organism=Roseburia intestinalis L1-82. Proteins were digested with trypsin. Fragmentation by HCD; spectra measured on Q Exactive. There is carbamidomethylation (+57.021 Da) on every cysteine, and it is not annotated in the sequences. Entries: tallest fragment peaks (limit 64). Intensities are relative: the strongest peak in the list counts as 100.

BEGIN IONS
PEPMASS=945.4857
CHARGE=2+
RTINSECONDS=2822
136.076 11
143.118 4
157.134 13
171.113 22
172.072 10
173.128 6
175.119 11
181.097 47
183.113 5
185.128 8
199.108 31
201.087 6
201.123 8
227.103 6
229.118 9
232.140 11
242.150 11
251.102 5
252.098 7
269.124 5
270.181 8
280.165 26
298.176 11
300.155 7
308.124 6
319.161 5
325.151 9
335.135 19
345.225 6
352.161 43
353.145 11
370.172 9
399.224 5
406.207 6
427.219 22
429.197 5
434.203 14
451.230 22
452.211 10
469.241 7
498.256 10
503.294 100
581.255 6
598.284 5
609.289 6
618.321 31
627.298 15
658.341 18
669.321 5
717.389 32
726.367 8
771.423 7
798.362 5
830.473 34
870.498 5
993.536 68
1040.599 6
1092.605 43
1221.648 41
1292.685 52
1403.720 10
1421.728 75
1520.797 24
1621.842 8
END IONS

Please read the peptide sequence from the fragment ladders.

The precursor ion at m/z 945.4857 carries charge 2+, so its neutral mass is 1888.957 Da.

y ions, from the C-terminus, starting at water plus a proton (19.018):
y1 175.119: +156.101 = R
y2 232.140: +57.021 = G
y3 345.225: +113.085 = L/I
y5 503.294: +158.069 = a gap (could be A + S, or G + T, in either order)
y6 618.321: +115.027 = D
y7 717.389: +99.068 = V
y8 830.473: +113.084 = L/I
y9 993.536: +163.063 = Y
y10 1092.605: +99.069 = V
y11 1221.648: +129.043 = E
y12 1292.685: +71.037 = A
y13 1421.728: +129.043 = E
y14 1520.797: +99.069 = V
y15 1621.842: +101.045 = T
From the last y ion up to MH+: 268.12 = residues not identified by this step

b series, read from the N-terminus, starting from a proton (1.007):
b2 172.072: +171.065 = a gap (could be G + N, in either order)
b3 269.124: +97.052 = P
b4 370.172: +101.048 = T
b5 469.241: +99.069 = V
b6 598.284: +129.043 = E
b7 669.321: +71.037 = A
b8 798.362: +129.041 = E

The steps fix [171.065 Da]PTVEAEVYLVD[158.069 Da]LGR, where a mass stands for residues that they leave open. L stands for leucine or isoleucine, which have the same mass.

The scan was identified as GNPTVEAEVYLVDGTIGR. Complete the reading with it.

171.065: GN, 171.064 by calculation
158.069: GT, 158.069 by calculation
Calculated mass 1888.953 Da; observed 1888.957 Da.

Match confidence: 99%
Annotated peaks: 136.076 is Imm-Y | 143.118 is int. IG-CO | 171.113 is int. IG | 172.072 is b2 | 173.128 is int. TV-CO | 175.119 is y1 | 181.097 is int. PT-H2O | 183.113 is int. TV-H2O | 199.108 is int. PT | 201.087 is int. EA | 201.123 is int. TV | 229.118 is int. VE | 232.140 is y2 | 252.098 is b3-NH3 | 269.124 is b3 | 280.165 is int. PTV-H2O | 298.176 is int. PTV | 300.155 is int. VEA | 345.225 is y3 | 352.161 is b4-H2O | 353.145 is b4-NH3 | 370.172 is b4 | 427.219 is int. PTVE | 429.197 is int. VEAE | 451.230 is b5-H2O | 452.211 is b5-NH3 | 469.241 is b5 | 498.256 is int. PTVEA | 503.294 is y5 | 581.255 is b6-NH3 | 598.284 is b6 | 618.321 is y6 | 627.298 is int. PTVEAE | 669.321 is b7 | 717.389 is y7 | 798.362 is b8 | 830.473 is y8 | 993.536 is y9 | 1092.605 is y10 | 1221.648 is y11 | 1292.685 is y12 | 1403.720 is y13-H2O | 1421.728 is y13 | 1520.797 is y14 | 1621.842 is y15